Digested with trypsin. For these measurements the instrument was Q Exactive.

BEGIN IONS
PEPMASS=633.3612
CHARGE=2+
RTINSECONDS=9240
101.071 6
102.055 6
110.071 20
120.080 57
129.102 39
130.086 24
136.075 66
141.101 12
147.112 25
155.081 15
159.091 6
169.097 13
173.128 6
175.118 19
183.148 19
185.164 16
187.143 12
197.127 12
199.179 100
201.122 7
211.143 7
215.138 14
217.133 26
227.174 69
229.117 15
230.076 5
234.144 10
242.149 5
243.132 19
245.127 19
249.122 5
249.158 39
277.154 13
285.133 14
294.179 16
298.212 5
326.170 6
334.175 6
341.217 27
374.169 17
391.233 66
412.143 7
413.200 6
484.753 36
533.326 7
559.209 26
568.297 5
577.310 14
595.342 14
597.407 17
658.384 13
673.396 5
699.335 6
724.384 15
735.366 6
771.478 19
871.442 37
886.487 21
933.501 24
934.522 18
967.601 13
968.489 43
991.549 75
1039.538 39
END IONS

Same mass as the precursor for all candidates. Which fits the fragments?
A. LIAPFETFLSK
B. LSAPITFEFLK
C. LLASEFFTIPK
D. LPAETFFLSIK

Candidate A: LIAPFETFLSK. b and y ions that find a matching peak: 9 for A, 2 for B, 5 for C and 2 for D.

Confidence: 99%
Peak annotations:
a2	199.179
b2	227.174
imm. F	120.080
y1-H2O	129.102
y9	1039.538
y7	871.442
y8^2	484.753
y1	147.112
y1-NH3	130.086
internal PFE	374.169
y6	724.384
y5	595.342
y2	234.144
internal PFETFL	735.366
imm. E	102.055
b3	298.212
y10-NH3^2	568.297